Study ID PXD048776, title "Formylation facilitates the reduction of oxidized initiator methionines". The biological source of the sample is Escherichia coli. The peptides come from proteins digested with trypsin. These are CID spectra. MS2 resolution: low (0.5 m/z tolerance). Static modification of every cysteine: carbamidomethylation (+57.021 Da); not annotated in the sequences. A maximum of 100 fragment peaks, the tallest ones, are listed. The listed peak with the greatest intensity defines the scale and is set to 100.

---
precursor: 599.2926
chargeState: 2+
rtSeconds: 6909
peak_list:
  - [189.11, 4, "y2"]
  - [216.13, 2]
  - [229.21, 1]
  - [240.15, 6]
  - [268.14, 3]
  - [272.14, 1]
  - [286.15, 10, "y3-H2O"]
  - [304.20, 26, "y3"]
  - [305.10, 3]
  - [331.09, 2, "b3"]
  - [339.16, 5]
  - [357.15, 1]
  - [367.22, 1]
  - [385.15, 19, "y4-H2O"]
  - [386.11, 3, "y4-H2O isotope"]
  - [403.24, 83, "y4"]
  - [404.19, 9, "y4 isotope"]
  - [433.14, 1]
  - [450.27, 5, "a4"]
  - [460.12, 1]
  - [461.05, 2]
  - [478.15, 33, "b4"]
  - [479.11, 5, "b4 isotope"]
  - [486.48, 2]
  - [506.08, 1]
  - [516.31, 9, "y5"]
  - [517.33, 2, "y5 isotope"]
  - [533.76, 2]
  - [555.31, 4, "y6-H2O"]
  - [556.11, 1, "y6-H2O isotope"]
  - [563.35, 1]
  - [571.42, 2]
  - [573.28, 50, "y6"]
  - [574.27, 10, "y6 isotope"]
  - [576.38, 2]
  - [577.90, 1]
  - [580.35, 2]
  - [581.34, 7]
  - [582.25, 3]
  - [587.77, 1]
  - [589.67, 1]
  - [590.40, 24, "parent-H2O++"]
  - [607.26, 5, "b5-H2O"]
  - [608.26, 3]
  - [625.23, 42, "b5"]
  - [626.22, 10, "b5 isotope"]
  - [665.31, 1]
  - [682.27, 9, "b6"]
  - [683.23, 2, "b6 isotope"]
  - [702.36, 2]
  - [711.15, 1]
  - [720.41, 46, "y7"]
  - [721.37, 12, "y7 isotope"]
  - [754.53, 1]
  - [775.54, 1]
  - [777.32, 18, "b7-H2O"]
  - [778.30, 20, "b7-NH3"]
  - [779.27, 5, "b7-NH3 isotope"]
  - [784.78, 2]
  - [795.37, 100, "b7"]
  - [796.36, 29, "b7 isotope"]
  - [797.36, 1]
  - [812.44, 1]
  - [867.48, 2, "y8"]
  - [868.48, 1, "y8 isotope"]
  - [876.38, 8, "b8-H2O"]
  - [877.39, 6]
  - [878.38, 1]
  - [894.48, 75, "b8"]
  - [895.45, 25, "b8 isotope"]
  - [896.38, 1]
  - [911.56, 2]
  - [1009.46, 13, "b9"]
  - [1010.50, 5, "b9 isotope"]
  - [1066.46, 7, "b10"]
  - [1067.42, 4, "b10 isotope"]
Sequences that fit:
1. NTDFFGLVDGL, probability 0.99
Calculated monoisotopic mass: 1196.5714 Da | Matched intensity: 91% | Cleavages seen: 8 of 10 | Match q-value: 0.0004 | Source protein: Outer membrane porin C (ompC, Q8XE41) | Residues: 154-164 | Taxon: Escherichia coli | Measured neutral mass: 1196.571 Da | Peptide ends: one end was not made by the enzyme | Order taken from the database: N1-D3